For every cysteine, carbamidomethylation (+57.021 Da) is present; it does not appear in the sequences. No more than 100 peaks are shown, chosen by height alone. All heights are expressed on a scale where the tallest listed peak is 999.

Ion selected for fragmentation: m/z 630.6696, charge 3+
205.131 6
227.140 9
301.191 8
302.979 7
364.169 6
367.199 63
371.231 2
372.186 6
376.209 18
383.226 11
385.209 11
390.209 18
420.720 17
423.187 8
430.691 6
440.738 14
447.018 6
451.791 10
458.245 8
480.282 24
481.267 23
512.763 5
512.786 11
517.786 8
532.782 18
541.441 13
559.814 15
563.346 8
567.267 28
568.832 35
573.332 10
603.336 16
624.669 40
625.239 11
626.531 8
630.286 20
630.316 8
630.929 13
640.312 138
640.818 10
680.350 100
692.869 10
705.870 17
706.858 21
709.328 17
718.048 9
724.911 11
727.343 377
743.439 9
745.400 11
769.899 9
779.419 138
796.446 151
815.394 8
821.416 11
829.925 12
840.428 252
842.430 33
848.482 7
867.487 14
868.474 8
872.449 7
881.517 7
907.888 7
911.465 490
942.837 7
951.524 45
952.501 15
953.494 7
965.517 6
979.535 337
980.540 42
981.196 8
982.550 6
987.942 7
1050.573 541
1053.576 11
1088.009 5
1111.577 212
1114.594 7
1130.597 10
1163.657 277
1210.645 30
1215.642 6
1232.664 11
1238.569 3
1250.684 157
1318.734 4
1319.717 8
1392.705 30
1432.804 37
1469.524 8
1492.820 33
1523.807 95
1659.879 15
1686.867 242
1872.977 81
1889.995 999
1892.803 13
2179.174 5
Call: GFGHPALVK(lac)ALSCLYGK, 90%
Mods: lactylation on K9; Chemical formula: C87H136N22O23S; Calculated mass: 1888.9869 Da; Error: +0.0 ppm; Protein match: Kynurenine--oxoglutarate transaminase 3 (Kyat3, Q71RI9); Location: 101-117; Measured neutral mass: 1888.987 Da; Stretches of unproven order: G1-A6
Fragment matches: 367.199 y3, 371.231 int VK(lac)A, 390.209 b8^2, 420.720 y7^2, 480.282 y4, 481.267 b9-H2O^2, 567.267 b6, 573.332 b11-H2O^2, 624.669 prec-H2O^3, 640.312 y5, 680.350 b7, 705.870 b13^2, 709.328 y6-H2O, 727.343 y6, 779.419 b8, 840.428 y7, 872.449 b16^2, 911.465 y8, 979.535 b9, 980.540 b9 iso1, 1050.573 b10, 1111.577 y9, 1163.657 b11, 1210.645 y10, 1250.684 b12, 1392.705 b13-H2O, 1523.807 b14, 1686.867 b15, 1889.995 prec

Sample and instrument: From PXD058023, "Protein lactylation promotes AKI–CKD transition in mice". The sample under study is from Mus musculus. Conditions of this sample: material: kidney. Digestion enzyme: trypsin. MS used: timsTOF Pro. Note that fragments of known charge are reported as if singly charged.